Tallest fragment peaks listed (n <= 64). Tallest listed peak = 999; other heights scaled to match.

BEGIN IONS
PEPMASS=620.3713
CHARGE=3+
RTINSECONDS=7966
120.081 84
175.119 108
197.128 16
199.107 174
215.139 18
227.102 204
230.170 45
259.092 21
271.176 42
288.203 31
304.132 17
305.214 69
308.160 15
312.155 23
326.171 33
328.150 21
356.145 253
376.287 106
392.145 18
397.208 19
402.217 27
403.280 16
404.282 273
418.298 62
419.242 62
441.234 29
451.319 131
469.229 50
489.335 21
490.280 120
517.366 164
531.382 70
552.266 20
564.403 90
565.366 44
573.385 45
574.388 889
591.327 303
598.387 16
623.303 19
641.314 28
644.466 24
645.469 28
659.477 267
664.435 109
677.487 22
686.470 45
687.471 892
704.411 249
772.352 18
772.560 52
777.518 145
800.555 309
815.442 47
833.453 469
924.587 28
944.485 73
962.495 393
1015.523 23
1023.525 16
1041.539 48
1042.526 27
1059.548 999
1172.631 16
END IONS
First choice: [+304.2071]-VLGLLPEEITAMLR
Conf.: confident
Chemical formula: C78[13C]7H148N18[15N]2O23S | Calculated monoisotopic mass: 1858.0922 Da | Precursor error: -0.1 ppm | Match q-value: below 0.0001 | From protein: Myosin-14 (Myh14, Q6URW6) | Location: 358-371 | Species: Mus musculus | Neutral mass: 1858.092 Da
Peak labels: y1 = 175.119, internal-IT-H2O = 197.128, internal-PE-CO = 199.107, internal-IT = 215.139, internal-PE = 227.102, internal-EE = 259.092, y2-NH3 = 271.176, y2 = 288.203, internal-TAM = 304.132, tag ion = 305.214, internal-PEE = 356.145, a1 = 376.287, y3-NH3 = 402.217, b1 = 404.282, y3 = 419.242, internal-LPEE = 469.229, y4 = 490.280, b2 = 517.366, b3 = 574.388, y5 = 591.327, internal-PEEITA = 641.314, a4 = 659.477, b4 = 687.471, y6 = 704.411, a5 = 772.560, b5 = 800.555, y7-H2O = 815.442, y7 = 833.453, y8-H2O = 944.485, y8 = 962.495, y9-H2O = 1041.539, y9-NH3 = 1042.526, y9 = 1059.548, y10 = 1172.631

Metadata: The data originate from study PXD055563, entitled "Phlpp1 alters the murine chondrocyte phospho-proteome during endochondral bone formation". The material is from Mus musculus. Sample details: material: chondrocytes; extract: total protein (unenriched); fraction: 09. Protease: trypsin. The experiment used Orbitrap Fusion Lumos as its mass spectrometer.